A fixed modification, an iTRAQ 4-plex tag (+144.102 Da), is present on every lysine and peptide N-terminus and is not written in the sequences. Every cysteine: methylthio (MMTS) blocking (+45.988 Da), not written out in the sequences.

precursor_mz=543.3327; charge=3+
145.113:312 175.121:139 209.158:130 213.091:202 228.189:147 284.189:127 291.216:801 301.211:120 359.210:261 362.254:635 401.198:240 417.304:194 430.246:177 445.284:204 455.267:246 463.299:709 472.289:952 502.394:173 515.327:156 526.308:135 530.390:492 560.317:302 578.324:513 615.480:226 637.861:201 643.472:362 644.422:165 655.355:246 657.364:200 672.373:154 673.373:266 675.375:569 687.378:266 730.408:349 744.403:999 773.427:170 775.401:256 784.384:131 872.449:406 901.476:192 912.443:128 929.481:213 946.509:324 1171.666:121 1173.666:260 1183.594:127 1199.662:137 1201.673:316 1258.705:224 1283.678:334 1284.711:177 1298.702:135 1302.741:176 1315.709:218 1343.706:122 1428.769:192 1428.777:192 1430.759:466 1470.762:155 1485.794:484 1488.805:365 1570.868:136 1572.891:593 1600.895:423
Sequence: KLIIPSTDPTVR, very strong
Modifications: only the fixed ones; Molecular formula: C68[13C]6H130N18[15N]2O20; Mass error: -9.2 ppm; Matched intensity: 19%; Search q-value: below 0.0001; Protein match: ATP phosphoribosyltransferase (hisG, B5EQE6); Location: 38-49; Precursor neutral mass: 1626.976 Da
Fragment matches: y4 (472.29) | b2 (530.39) | y8 (872.45) | b3 (643.47) | y7 (775.40) | y4-NH3 (455.27) | a3 (615.48) | b1 (417.30) | a2 (502.39) | y1 (175.12) | b1^2 (209.16)

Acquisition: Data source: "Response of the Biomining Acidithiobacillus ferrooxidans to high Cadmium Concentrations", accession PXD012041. Sample organism: Acidithiobacillus ferrooxidans ATCC 53993. Sample details: strain: ATCC 53993; material: cells; itraq mix: control (114), adapted to 100 mM CdSO4 (115), 60 min shock in 75 mM CdSO4 (116). Protease for the digest: trypsin. Instrument: TripleTOF 5600.